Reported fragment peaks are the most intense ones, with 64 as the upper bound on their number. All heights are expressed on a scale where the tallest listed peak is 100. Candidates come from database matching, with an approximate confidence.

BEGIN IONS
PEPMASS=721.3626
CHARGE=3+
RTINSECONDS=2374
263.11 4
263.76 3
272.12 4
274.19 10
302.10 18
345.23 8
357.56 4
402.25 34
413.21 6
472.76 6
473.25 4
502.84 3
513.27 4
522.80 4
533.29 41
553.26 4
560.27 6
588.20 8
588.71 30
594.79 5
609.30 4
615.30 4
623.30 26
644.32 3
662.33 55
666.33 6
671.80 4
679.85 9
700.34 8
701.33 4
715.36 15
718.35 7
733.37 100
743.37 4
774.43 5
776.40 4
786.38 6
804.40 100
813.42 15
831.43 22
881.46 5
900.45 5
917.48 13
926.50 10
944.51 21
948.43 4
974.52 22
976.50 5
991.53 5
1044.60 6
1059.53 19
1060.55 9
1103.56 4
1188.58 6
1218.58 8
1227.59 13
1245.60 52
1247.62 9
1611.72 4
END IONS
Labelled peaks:
mz,ion
274.19,y2+ +VR
345.23,y3+ +A
402.25,y4+ +G
533.29,y5+ +M
662.33,y6+ +E
733.37,y7+ +A
804.40,y8+ +A
917.48,y9+ +L
974.52,y10+ +G
1103.56,y11+ +E
1218.58,y12+ +D
666.33,y13++ +I
560.27,b5+
718.35,b7+ +AS
831.43,b8+ +L
944.51,b9+ +I
1059.53,b10+ +D
1188.58,b11+ +E
1245.60,b12+ +G
644.32,y6-H2O+
786.38,y8-H2O+
900.45,y9-NH3+
700.34,b7-H2O+
813.42,b8-H2O+
926.50,b9-H2O+
1227.59,b12-H2O+
715.36,prec-H2O+++
272.12,AAE internal
302.10,DEG internal
Matches: {"FPTVDASLIDEGLAAEMGAVR": 0.98}
Elemental formula: C94H152N24O32S; Calculated monoisotopic mass: 2161.0725 Da; Mass error: -3.0 ppm; Explained intensity: 76%; Protein's organism: Myxococcus xanthus; Residues whose order the peaks leave open: F1-D5, A6-S7, V20-R21

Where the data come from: Taxon: Myxococcus xanthus DK 1622. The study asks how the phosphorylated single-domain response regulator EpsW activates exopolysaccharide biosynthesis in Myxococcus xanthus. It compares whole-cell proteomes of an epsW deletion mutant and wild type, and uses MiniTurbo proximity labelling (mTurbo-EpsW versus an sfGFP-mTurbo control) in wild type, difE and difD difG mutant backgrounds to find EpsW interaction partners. Recorded for this sample: strain: DK1622 background; material: cells. Peptides were generated by digestion with trypsin. Mass spectrometer Orbitrap Exploris 480, fragmentation HCD.